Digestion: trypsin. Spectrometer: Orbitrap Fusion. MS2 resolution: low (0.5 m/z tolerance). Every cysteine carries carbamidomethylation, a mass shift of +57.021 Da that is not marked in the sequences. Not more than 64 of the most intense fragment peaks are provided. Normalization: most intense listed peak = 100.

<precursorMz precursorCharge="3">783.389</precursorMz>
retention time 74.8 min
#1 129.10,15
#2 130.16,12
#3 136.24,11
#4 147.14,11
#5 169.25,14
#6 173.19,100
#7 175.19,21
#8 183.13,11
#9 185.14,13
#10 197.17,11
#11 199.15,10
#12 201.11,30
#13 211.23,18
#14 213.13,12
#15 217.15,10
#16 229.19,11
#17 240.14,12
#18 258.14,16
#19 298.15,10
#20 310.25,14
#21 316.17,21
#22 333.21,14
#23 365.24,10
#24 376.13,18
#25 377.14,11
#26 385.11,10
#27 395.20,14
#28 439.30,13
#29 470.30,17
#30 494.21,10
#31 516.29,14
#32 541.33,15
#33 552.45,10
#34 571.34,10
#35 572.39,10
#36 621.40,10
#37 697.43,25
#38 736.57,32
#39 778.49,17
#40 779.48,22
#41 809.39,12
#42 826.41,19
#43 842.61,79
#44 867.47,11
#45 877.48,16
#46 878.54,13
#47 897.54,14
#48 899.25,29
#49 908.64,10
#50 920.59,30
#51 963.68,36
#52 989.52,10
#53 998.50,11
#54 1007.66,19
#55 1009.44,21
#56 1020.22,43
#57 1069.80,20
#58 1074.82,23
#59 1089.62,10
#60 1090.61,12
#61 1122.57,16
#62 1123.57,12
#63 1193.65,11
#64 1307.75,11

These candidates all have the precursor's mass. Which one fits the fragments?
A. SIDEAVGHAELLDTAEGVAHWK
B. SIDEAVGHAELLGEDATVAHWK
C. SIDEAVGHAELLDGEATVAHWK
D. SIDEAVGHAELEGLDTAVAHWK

Choice A, SIDEAVGHAELLDTAEGVAHWK.

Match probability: 0.99
Fragment annotation: 147.14 y1, 333.21 y2, 470.30 y3, 541.33 y4, 697.43 y6, 826.41 y7, 897.54 y8, 998.50 y9, 867.47 y16++, 1074.82 y20++, 201.11 b2, 316.17 b3, 516.29 b5, 809.39 b8, 1009.44 b10, 1122.57 b11, 129.10 y1-H2O, 183.13 b2-H2O, 298.15 b3-H2O, 173.19 a2, 1123.57 b11 iso1